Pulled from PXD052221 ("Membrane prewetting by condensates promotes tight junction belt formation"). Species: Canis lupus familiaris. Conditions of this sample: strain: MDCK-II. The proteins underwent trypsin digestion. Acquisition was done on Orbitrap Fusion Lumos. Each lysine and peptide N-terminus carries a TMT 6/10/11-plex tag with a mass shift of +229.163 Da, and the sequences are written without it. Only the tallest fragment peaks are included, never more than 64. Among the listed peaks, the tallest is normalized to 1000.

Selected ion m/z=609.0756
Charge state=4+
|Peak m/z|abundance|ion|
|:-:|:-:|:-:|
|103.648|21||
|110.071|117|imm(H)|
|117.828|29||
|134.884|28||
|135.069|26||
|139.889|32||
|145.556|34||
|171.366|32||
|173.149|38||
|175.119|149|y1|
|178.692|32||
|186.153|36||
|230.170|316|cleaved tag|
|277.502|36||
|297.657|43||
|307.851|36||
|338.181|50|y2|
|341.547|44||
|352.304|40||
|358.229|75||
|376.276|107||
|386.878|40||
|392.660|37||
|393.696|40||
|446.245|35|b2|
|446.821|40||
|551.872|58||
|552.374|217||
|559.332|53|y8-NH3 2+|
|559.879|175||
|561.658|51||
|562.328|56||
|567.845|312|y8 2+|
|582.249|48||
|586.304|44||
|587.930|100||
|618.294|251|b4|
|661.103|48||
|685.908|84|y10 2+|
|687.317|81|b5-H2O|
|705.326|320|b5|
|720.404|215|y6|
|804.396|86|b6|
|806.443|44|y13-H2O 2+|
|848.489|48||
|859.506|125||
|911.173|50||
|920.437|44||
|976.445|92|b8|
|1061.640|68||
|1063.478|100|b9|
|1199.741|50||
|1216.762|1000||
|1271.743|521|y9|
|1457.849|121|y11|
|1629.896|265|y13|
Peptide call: SEGDSVGDSVHGKPSVVYR 99%
PTMs: only the fixed ones
Chemical formula: C99[13C]8H171N27[15N]2O35
Error: +1.3 ppm
Bond coverage: 11 of 18
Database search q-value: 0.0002
Precursor neutral mass: 2432.273 Da
Residues whose order the peaks leave open: S1-E2, G3-D4, G7-D8, G12-K13, P14-V17